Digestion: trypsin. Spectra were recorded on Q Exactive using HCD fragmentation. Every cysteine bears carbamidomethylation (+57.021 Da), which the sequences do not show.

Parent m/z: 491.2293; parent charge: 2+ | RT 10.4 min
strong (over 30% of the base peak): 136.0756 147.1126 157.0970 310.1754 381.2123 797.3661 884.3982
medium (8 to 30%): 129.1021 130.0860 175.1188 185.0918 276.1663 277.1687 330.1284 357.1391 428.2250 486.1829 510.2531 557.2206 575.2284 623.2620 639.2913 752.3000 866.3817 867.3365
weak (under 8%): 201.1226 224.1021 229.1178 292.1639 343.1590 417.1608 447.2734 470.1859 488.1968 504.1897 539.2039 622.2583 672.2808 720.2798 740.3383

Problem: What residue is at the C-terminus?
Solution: Lysine, written K.

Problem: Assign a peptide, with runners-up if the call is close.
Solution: PSGTEEAYK (confident)

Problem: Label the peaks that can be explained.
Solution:
| m/z | ion |
|---|---|
| 147.11 | y1 |
| 310.18 | y2 |
| 381.21 | y3 |
| 510.25 | y4 |
| 639.29 | y5 |
| 740.34 | y6 |
| 797.37 | y7 |
| 884.40 | y8 |
| 185.09 | b2 |
| 343.16 | b4 |
| 672.28 | b7 |
| 129.10 | y1-H2O |
| 130.09 | y1-NH3 |
| 292.16 | y2-H2O |
| 866.38 | y8-H2O |
| 224.10 | b3-H2O |
| 157.10 | a2 |
| 330.13 | EEA internal |
| 417.16 | GTEE internal |
| 136.08 | Y immonium |

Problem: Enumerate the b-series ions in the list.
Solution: b2, b4 and b7.